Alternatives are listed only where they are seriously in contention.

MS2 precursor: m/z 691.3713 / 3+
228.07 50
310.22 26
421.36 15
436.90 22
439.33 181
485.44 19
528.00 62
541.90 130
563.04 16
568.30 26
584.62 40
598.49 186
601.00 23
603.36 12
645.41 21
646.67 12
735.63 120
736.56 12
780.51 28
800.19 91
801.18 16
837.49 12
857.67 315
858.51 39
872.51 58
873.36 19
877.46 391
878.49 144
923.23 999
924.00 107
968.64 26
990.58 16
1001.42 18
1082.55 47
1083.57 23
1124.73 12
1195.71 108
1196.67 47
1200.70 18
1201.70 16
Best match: [Formyl]-AKMDELRPLIPVLEEYK
Confidence in the match: likely, 80%
Competing matches: AK[Formyl]MDELRPLIPVLEEYK, long shot, 5%; other, long shot, 15%
Observed mass: 2071.092 Da
Peaks accounted for, taking the likeliest candidate:
* 228.07 = b2
* 310.22 = y2
* 436.90 = b7++
* 439.33 = y3
* 541.90 = b9++
* 568.30 = y4
* 598.49 = b10++
* 601.00 = y10++
* 735.63 = y12++
* 780.51 = y6
* 800.19 = y13++
* 857.67 = y14++
* 872.51 = b7
* 873.36 = b7 13C
* 877.46 = y7
* 878.49 = y7 13C
* 923.23 = y15++
* 990.58 = y8
* 1082.55 = b9
* 1083.57 = b9 13C
* 1195.71 = b10
* 1196.67 = b10 13C
* 1200.70 = y10
* 1201.70 = y10 13C

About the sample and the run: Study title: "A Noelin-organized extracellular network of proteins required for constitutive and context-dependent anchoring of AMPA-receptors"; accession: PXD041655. Species listed for the study: Mus musculus and Rattus norvegicus. Sample details: method: Orbitrap Elite, nanoLC-MS/MS, CID top-10, positive; genotype: wild type; treatment: affinity purification with anti-His-tag antibody. The sample was digested using trypsin. The experiment used CID for fragmentation. Low-resolution MS/MS; allow 0.5 m/z on fragment masses.